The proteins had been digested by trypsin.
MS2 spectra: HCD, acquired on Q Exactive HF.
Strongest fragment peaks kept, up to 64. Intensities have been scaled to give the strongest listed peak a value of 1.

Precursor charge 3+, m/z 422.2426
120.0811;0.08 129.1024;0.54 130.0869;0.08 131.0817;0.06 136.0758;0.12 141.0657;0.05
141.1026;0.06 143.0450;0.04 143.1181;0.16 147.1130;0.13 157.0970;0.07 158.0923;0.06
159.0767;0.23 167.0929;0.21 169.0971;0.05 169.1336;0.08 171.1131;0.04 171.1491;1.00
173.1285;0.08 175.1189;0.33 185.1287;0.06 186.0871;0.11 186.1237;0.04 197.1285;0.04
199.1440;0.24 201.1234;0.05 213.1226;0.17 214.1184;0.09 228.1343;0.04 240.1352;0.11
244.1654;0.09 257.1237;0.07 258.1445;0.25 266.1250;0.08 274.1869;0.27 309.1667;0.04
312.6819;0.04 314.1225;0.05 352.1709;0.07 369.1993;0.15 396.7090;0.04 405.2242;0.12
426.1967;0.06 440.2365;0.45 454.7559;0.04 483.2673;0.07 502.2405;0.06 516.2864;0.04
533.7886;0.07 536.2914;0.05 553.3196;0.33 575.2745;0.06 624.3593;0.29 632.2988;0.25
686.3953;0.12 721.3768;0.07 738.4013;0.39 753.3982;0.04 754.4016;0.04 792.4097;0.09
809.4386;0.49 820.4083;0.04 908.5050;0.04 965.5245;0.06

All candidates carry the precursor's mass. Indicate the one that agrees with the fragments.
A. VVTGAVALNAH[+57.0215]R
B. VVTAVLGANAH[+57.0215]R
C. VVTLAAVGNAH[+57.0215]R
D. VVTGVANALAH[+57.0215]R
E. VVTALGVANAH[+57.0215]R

Chosen: D (VVTGVANALAH[+57.0215]R). b and y ions matched in the spectrum: 10 for A, 7 for B, 7 for C, 15 for D and 7 for E.

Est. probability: 90%
Ion assignments:
171.15: a(2)
129.10: internal GV-CO
809.44: y(7)
440.24: y(3)
738.40: y(6)
553.32: y(4)
175.12: y(1)
624.36: y(5)
258.14: internal VTG
199.14: b(2)
159.08: internal TG
143.12: internal VA-CO
369.20: y(2)
405.22: y(7)++
240.14: internal VTG-H2O
186.09: internal AN
792.41: y(7)-NH3
266.13: internal AH[+57.0215]
173.13: internal VT-CO
721.38: y(6)-NH3
257.12: internal ANA
157.10: internal GV
483.27: y(9)++
352.17: y(2)-NH3
533.79: y(10)++
158.09: y(1)-NH3
185.13: internal AL
965.52: y(9)
131.08: internal TG-CO
201.12: internal VT
536.29: y(4)-NH3
141.07: internal TG-H2O
908.51: y(8)
171.11: internal VA
396.71: y(7)-NH3++
312.68: y(5)++
454.76: y(8)++
228.13: internal GVA